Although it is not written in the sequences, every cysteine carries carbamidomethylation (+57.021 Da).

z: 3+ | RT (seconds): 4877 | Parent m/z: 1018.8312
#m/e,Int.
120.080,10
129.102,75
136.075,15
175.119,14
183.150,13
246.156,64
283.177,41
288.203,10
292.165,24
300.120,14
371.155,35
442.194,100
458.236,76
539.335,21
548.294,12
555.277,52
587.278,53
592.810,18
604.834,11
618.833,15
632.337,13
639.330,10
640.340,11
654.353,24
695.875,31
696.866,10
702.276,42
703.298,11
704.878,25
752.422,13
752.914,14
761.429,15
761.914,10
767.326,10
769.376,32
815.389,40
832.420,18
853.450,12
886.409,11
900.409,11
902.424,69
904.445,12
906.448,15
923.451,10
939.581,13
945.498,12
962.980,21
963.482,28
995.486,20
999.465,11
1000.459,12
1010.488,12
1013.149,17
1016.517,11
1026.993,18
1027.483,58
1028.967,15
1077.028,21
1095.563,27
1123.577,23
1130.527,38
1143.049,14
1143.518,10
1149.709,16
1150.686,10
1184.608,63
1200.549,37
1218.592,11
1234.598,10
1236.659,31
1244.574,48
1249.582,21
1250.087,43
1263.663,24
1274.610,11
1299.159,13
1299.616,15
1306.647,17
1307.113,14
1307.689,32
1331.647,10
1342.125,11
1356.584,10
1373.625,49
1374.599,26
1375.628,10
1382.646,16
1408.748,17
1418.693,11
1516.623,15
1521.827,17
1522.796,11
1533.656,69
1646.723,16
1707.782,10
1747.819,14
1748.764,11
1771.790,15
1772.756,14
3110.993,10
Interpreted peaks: Y immonium = 136.075; y1+ = 175.119; y2+ = 246.156; b2+ = 292.165; y4+ = 458.236; y5+ = 587.278; b10++ = 618.833; b11++ = 654.353; b12-H2O++ = 695.875; b12++ = 704.878; b13-H2O++ = 752.422; b13-NH3++ = 752.914; b13++ = 761.429; y13++ = 767.326; y7+ = 815.389; b14-H2O++ = 832.420; y8+ = 902.424; b7-NH3+ = 906.448; b7+ = 923.451; b16++ = 962.980; b16++ 13C = 963.482; b8+ = 1010.488; precursor-NH3+++ = 1013.149; b18++ = 1077.028; b9+ = 1123.577; y10+ = 1130.527; b21++ = 1234.598; b10+ = 1236.659; y11+ = 1244.574; b11+ = 1307.689; y12-NH3+ = 1356.584; y12+ = 1373.625; b12+ = 1408.748; y13-NH3+ = 1516.623; b13+ = 1521.827; y13+ = 1533.656; y14+ = 1646.723
Suggested sequence: KYPNKYESIIATLCENLDSLDEPDAR
Reliability: 0.99
Modified residues: only the fixed ones; Monoisotopic mass: 3053.4652 Da; Bonds covered: 17 of 25; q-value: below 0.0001; From protein: AP-2 complex subunit beta (Ap2b1, Q9DBG3); Protein positions: 420-445; Organism: Mus musculus; Observed mass: 3053.472 Da; Residues the ladder does not order: K1-Y2, P3-E7, L17-D18, L20-D21, P23-D24

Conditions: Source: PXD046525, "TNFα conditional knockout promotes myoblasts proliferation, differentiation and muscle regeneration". Source organism: Mus musculus. Sample details: material: primary myoblasts; genotype: floxed control (Tnf flox); time: 2 days differentiation; extract: nuclear protein fraction. The digest was prepared with trypsin. Instrument = Orbitrap Exploris 480; fragmentation = HCD.